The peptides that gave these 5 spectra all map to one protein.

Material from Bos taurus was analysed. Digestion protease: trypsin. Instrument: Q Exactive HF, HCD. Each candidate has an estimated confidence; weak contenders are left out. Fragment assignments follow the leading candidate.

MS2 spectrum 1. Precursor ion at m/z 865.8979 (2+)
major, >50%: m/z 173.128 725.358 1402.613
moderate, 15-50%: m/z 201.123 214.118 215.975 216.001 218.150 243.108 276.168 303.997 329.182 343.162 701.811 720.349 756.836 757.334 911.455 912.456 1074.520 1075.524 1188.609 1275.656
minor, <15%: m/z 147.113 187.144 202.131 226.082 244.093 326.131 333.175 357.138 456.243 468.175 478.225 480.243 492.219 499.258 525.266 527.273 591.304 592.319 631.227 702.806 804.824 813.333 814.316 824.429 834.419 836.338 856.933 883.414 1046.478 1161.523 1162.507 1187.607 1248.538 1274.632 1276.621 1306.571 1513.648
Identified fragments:
1402.613: y12+
173.128: a2+
701.811: y12++
201.123: b2+
276.168: y2+
757.334: y13-H2O++ M+1
756.836: y13-H2O++
720.349: y6+
329.182: b3+
883.414: y7+
1046.478: y8+
478.225: y4+
357.138: internal PGSD
591.304: y5+
1513.648: y13-NH3+
1248.538: y10+
Likeliest peptide: SIQPGSDYYELSDTR (almost certain)
Likely also present: VNELSLYSVPEHQSK, 2+, precursor 865.44. Ions: y1+ 147.113, b2+ 214.118, b3+ 343.162, b4+ 456.243, y6+ 725.358, y7+ 824.429, y8+ 911.455, y9+ 1074.520, y10+ 1187.607, y11+ 1274.632

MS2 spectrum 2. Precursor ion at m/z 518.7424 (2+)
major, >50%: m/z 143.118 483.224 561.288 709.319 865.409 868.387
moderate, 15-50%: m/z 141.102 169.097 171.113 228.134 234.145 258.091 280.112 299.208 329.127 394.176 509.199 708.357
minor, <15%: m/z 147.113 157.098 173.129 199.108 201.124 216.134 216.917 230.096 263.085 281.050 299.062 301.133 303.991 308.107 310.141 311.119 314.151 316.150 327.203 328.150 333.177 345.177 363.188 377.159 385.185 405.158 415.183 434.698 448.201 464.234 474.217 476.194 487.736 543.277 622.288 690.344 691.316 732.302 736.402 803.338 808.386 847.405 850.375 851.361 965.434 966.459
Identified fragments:
483.224: y8++
561.288: y5+
868.387: y7+
708.357: y6+
234.145: y2+
258.091: internal PC[Carbamidomethyl]
141.102: a2+
329.127: b3+
169.097: b2+
280.112: internal C[Carbamidomethyl]F-CO
230.096: internal PC[Carbamidomethyl]-CO
405.158: internal PC[Carbamidomethyl]F
476.194: b4+
543.277: y5-H2O+
216.134: y2-H2O+
147.113: y1+
328.150: internal PTE
732.302: internal PC[Carbamidomethyl]FPTE
474.217: y8-H2O++
851.361: y7-NH3+
464.234: y4+
363.188: y3+
965.434: y8+
308.107: internal C[Carbamidomethyl]F
448.201: a4+
415.183: internal PTES
690.344: y6-H2O+
301.133: a3+
345.177: y3-H2O+
310.141: internal PTE-H2O
199.108: internal PT
434.698: y7++
803.338: b7+
311.119: b3-H2O+
850.375: y7-H2O+
Likeliest peptide: APC[Carbamidomethyl]FPTESK (almost certain)
Likely also present: AVGVSIDC[Carbamidomethyl]SK, 2+, precursor 518.26. Ions: b2+ 171.113, b3+ 228.134, b4+ 327.203, y3+ 394.176, y4+ 509.199, y5+ 622.288, y6+ 709.319, y7+ 808.386, y8+ 865.409

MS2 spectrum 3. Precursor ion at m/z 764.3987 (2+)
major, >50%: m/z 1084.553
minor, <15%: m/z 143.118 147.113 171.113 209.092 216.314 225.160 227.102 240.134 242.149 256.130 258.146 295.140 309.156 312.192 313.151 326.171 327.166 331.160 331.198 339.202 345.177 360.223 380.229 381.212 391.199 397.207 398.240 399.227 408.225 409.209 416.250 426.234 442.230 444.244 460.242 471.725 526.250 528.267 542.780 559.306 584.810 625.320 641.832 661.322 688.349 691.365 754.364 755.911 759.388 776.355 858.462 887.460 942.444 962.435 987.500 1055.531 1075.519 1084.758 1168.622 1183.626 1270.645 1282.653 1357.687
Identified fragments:
1084.553: y10+
426.234: b5-H2O+
542.780: y10++
327.166: b4-H2O+
416.250: a5+
171.113: b2+
331.198: y3+
759.388: y7+
143.118: a2+
444.244: b5+
460.242: y4+
258.146: b3+
858.462: y8+
526.250: internal PEVAE
625.320: internal PEVAEV
326.171: internal VPE
442.230: y4-H2O+
559.306: y5+
1183.626: y11+
227.102: internal PE
399.227: internal VAEV
1270.645: y12+
345.177: b4+
987.500: y9+
209.092: internal PE-H2O
688.349: y6+
1357.687: y13+
147.113: y1+
397.207: internal PEVA
240.134: b3-H2O+
Likeliest peptide: GLSSVPEVAEVEPSK (almost certain)

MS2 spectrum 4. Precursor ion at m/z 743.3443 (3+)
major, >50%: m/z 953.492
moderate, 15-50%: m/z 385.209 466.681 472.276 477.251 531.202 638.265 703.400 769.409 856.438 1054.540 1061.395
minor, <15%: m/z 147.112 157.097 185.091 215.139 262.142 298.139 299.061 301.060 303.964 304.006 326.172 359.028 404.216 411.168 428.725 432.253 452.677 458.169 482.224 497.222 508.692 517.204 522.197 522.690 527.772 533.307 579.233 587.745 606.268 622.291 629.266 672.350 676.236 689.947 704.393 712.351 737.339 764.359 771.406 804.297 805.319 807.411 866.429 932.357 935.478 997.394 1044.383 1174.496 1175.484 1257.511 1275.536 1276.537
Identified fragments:
953.492: y9+
769.409: y7+
531.202: b8++
472.276: y4+
477.251: y9++
1061.395: b8+
385.209: y7++
638.265: b10++
856.438: y8+
466.681: b7++
1054.540: y10+
185.091: internal PS
1174.496: b9+
932.357: b7+
522.690: b8-NH3++
804.297: b6+
1257.511: b10-H2O+
298.139: internal PAE
326.172: internal PLD
157.097: internal PS-CO
215.139: internal LT
482.224: internal PSPAE
428.725: y8++
147.112: y1+
1276.537: b10+ M+1
672.350: y6+
1275.536: b10+
262.142: y2+
527.772: y10++
587.745: b9++
676.236: b5+
522.197: b8-H2O++
935.478: y9-H2O+
737.339: p-H2O+++
629.266: b10-H2O++
458.169: b7-NH3++
1044.383: b8-NH3+
997.394: b8-CH4SO+
579.233: b9-NH3++
Likeliest peptide: M[Oxidation]EFHDQQELTPSPAEPLDK (almost certain)

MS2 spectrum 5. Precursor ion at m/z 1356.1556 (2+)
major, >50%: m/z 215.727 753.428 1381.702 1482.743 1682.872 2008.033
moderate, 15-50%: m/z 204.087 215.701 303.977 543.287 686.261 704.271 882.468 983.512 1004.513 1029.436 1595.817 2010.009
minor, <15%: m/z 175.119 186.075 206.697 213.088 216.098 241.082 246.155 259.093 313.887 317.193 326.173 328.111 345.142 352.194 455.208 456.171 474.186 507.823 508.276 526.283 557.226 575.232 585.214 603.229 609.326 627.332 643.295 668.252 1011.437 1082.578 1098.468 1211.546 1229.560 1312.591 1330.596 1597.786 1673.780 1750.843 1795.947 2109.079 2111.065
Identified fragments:
1381.702: y13+
1482.743: y14+
2008.033: y19+
753.428: y7+
1682.872: y16+
686.261: b6-H2O+
543.287: y5+
704.271: b6+
983.512: y9+
1029.436: b9+
1595.817: y15+
1004.513: y19++
882.468: y8+
627.332: internal PDISIT
585.214: b5-H2O+
1082.578: y10+
603.229: b5+
216.098: internal SQ
1330.596: b12+
1011.437: b9-H2O+
326.173: internal PDI
456.171: b4-H2O+
345.142: internal ESQ
175.119: y1+
1312.591: b12-H2O+
1795.947: y17+
317.193: y3+
241.082: b2-H2O+
1211.546: b11-H2O+
1229.560: b11+
328.111: b3-H2O+
2109.079: y20+
1098.468: b10-H2O+
474.186: b4+
526.283: internal PDISI
213.088: internal PD
259.093: b2+
575.232: a5+
508.276: internal PLPEA
246.155: y2+
Likeliest peptide: EESQETPDISITPSDVTEPLPEAAR (almost certain)

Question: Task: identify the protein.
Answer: Microtubule-associated protein (MAP2, F1MEW3).